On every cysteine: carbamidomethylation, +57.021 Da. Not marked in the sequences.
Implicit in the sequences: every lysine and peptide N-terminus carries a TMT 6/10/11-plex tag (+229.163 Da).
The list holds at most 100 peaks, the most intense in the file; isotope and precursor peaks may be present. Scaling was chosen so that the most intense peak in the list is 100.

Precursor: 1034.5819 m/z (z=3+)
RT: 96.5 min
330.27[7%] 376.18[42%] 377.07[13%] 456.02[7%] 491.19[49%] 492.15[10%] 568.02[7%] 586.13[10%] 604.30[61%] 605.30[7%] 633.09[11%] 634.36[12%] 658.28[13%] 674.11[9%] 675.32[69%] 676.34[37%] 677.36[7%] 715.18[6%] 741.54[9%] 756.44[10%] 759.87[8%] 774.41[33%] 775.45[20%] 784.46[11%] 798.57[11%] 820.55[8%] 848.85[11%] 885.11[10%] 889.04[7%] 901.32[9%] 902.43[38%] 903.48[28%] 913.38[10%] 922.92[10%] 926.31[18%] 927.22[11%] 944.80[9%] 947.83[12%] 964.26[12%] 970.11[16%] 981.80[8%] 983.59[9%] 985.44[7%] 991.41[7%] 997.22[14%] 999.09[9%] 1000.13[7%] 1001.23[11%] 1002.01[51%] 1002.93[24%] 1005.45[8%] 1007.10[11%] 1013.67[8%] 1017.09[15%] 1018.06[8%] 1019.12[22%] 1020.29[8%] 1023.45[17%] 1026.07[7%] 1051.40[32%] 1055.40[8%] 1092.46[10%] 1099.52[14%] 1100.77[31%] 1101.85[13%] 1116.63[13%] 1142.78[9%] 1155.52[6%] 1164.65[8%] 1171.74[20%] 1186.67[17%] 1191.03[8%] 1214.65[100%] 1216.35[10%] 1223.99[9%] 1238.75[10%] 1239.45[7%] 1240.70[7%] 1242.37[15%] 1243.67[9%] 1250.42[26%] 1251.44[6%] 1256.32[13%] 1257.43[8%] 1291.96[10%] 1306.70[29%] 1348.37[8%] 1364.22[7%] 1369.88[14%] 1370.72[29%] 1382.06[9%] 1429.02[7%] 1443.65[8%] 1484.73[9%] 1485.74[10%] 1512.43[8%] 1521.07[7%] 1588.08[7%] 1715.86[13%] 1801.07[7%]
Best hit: ILLLDEATSALDTESEAVVQVALDK
Reliability: very strong, 99%
Matched intensity: 53%
Source protein: ATP-dependent translocase ABCB1 (ABCB1, P08183)
Location: 551-575
Taxon: Homo sapiens
Order not shown by the fragments: I1-L11, T13-S15
Fragment annotation: 376.18 y1 | 377.07 y1 M+1 | 491.19 y2 | 492.15 y2 M+1 | 604.30 y3 | 605.30 y3 M+1 | 658.28 y4-NH3 | 675.32 y4 | 676.34 y4 M+1 | 756.44 y5-H2O | 774.41 y5 | 775.45 y5 M+1 | 784.46 b13-H2O++ | 848.85 b14-H2O++ | 901.32 b15++ | 902.43 y6 | 903.48 y6 M+1 | 983.59 y7-H2O | 1002.01 b17++ | 1051.40 b18++ | 1100.77 b19++ or y8 | 1155.52 b20-H2O++ | 1164.65 b20++ | 1171.74 y9 | 1214.65 b21++ | 1240.70 b22-H2O++ | 1306.70 b23++ | 1369.88 b11 | 1370.72 y11-NH3 | 1484.73 b12

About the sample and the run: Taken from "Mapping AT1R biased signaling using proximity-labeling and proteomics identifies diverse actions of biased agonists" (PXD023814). Species of origin: Homo sapiens. Sample conditions: material: cells (streptavidin-enriched proximity-labeled proteins); genotype: doxycycline-inducible AT1R-APEX overexpression; extract: biotin-streptavidin enrichment; method: TMT multiplexed labeling, Orbitrap. Proteolysis was carried out with trypsin. The data were collected using CID fragmentation. Fragment masses are of low resolution, good to about 0.5 m/z.